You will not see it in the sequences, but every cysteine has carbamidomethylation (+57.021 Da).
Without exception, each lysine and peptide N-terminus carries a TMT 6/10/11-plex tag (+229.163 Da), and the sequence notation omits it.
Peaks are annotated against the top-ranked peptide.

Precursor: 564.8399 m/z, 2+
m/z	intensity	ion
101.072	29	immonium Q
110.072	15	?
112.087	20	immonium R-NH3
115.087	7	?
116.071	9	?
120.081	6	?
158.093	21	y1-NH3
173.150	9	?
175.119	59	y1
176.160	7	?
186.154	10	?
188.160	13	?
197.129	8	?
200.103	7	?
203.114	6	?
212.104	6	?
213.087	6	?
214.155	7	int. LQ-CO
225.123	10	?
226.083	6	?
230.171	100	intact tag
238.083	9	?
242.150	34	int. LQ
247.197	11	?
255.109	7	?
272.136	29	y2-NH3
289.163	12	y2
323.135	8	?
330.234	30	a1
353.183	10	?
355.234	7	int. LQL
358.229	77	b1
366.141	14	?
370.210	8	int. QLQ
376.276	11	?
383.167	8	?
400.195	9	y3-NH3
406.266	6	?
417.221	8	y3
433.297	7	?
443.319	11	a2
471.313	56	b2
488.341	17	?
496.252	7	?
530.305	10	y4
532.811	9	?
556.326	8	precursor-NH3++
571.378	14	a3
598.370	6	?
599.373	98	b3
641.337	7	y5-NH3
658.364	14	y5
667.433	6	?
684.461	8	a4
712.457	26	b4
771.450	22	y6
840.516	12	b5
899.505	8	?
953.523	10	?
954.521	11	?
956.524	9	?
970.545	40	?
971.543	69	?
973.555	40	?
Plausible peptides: {"QLQLQNR": "99%"}
PTMs: only the fixed ones
Chemical formula: C45[13C]4H86N15[15N]O14
Precursor error: +3.4 ppm
Matched intensity: 62%
Cleavages seen: 6 of 6
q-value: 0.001
Source protein: Syncoilin (Sync, Q9EPM5)
Residues: 373-379
Species: Mus musculus
Neutral mass: 1127.665 Da

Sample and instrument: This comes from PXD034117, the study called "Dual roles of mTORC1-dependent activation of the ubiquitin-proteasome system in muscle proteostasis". organism=Mus musculus. Recorded for this sample: material: skeletal muscle. Peptides were generated by digestion with trypsin. These spectra were measured on Q Exactive HF.